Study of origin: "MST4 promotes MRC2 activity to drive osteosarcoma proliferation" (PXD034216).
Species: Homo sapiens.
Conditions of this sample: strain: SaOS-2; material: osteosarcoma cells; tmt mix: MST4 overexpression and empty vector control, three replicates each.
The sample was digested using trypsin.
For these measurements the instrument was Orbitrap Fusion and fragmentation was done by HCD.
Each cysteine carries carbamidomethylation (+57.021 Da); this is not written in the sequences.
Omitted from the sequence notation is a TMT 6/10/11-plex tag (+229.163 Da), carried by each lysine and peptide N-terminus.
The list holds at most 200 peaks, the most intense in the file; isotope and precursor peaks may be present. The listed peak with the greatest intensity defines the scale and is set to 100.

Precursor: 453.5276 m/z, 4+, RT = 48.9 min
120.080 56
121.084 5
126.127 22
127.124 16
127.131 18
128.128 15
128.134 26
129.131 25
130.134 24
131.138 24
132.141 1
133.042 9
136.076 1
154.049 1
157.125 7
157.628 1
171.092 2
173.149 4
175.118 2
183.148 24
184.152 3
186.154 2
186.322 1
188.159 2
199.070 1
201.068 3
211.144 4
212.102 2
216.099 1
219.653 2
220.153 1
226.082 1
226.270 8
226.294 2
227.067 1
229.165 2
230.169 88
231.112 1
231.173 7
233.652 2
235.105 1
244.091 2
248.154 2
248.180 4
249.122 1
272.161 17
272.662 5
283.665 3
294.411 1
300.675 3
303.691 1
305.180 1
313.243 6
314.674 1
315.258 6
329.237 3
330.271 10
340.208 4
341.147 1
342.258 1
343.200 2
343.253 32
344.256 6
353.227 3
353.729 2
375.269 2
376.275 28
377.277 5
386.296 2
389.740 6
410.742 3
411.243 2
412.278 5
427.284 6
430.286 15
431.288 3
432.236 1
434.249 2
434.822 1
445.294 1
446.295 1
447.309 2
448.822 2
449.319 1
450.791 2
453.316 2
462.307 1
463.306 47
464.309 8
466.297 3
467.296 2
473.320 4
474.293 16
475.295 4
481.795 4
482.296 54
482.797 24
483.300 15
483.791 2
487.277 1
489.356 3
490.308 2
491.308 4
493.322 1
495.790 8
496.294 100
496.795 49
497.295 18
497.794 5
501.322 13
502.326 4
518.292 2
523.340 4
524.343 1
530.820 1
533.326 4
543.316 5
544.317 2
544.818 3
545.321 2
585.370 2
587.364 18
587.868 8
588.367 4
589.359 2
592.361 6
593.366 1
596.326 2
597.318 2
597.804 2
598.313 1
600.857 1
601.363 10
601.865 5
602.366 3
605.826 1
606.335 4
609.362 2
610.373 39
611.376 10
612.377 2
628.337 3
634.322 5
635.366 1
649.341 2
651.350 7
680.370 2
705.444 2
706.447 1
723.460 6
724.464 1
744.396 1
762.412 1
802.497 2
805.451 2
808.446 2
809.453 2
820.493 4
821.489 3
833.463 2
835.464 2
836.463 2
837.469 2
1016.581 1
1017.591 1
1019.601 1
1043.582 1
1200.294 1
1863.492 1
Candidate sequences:
- LMCKPIFSK (99%)
Mods: only the fixed ones
Calculated monoisotopic mass: 1810.0818 Da
Precursor mass error: -0.3 ppm
Intensity explained: 65%
Backbone bonds with an ion: 8 of 8
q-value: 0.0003
Protein match: Eukaryotic translation initiation factor 2 subunit 3 (EIF2S3, P41091)
Position in protein: 309-317
Residues whose order the peaks leave open: none
Fragment matches: 120.08 (immonium F) | 121.08 (immonium F+i) | 126.13 (reporter ion) | 127.12 (reporter ion) | 127.13 (reporter ion) | 128.13 (reporter ion) | 128.13 (reporter ion) | 129.13 (reporter ion) | 130.13 (reporter ion) | 131.14 (reporter ion) | 132.14 (reporter ion+i) | 133.04 (immonium C(cam)) | 183.15 (int(PI-CO)) | 184.15 (int(PI-CO)+i) | 211.14 (int(PI)) | 230.17 (whole tag) | 231.17 (whole tag+i) | 235.11 (int(FS)) | 315.26 (a(1)) | 343.25 (b(1)) | 344.26 (b(1)+i) | 353.23 (y(4)-H2O^2) | 353.73 (y(4)-H2O^2+i) | 376.28 (y(1)) | 377.28 (y(1)+i) | 445.29 (y(2)-H2O) | 446.30 (a(2)) | 463.31 (y(2)) | 464.31 (y(2)+i) | 474.29 (b(2)) | 475.30 (b(2)+i) | 496.29 (b(4)^2) | 496.80 (b(4)^2+i) | 497.30 (b(4)^2+2i) | 497.79 (b(4)^2+3i) | 518.29 (int(CK)) | 544.82 (b(5)^2) | 545.32 (b(5)^2+i) | 592.36 (y(3)-H2O) | 593.37 (y(3)-H2O+i) | 601.36 (b(6)^2) | 601.87 (b(6)^2+i) | 602.37 (b(6)^2+2i) | 610.37 (y(3)) | 611.38 (y(3)+i) | 612.38 (y(3)+2i) | 634.32 (b(3)) | 705.44 (y(4)-H2O) | 706.45 (y(4)-H2O+i) | 723.46 (y(4)) | 724.46 (y(4)+i) | 802.50 (y(5)-H2O)